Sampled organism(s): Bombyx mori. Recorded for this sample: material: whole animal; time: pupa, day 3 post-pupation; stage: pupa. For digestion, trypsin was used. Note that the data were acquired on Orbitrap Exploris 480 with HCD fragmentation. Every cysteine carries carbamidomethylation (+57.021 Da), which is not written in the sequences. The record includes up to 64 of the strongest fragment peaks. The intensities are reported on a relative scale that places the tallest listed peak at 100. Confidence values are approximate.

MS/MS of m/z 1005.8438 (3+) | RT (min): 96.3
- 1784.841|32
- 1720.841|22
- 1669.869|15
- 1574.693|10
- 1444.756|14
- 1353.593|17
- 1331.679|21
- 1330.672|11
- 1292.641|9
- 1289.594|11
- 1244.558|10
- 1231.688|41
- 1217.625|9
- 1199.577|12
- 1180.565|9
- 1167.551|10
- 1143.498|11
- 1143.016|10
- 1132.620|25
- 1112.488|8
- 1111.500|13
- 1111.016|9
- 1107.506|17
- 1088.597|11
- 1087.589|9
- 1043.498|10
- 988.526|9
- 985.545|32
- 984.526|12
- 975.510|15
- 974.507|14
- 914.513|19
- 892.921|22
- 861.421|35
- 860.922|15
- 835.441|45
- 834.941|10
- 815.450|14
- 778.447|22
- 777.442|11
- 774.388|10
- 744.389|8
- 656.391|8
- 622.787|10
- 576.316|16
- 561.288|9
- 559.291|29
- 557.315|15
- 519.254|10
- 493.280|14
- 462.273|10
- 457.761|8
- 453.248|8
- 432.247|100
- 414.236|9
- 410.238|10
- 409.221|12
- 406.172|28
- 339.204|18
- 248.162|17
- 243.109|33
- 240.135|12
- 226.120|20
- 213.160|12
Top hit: KIGYNPAAVAFVPISGWHGDNM(ox)LEPSTK (good)
Mods: oxidation on M22
Molecular formula: C137H207N35O40S
Calculated monoisotopic mass: 3014.4960 Da
Precursor mass error: +4.5 ppm
Bond coverage: 13 of 27
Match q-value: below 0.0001
Precursor neutral mass: 3014.510 Da
Order taken from the database: K1-Y4, P6-A8, P13-I14, S15-W17, G19-L23, P25-S26, T27-K28
Fragment matches: y2 = 248.162, y4 = 432.247, y5 = 561.288, y10 = 1107.506, y11 = 1244.558, y11++ = 622.787, y14 = 1574.693, y16 = 1784.841, y16++ = 892.921, b4 = 462.273, b5 = 576.316, b8 = 815.450, b9 = 914.513, b9++ = 457.761, b10 = 985.545, b10++ = 493.280, b11 = 1132.620, b12 = 1231.688, b24++ = 1292.641, y4-H2O = 414.236, y10-CH4SO = 1043.498, y11-CH4SO = 1180.565, y16-CH4SO = 1720.841, y16-CH4SO++ = 860.922, b5-NH3 = 559.291, int. PAA = 240.135, int. PAAV = 339.204, int. PAAVAF = 557.315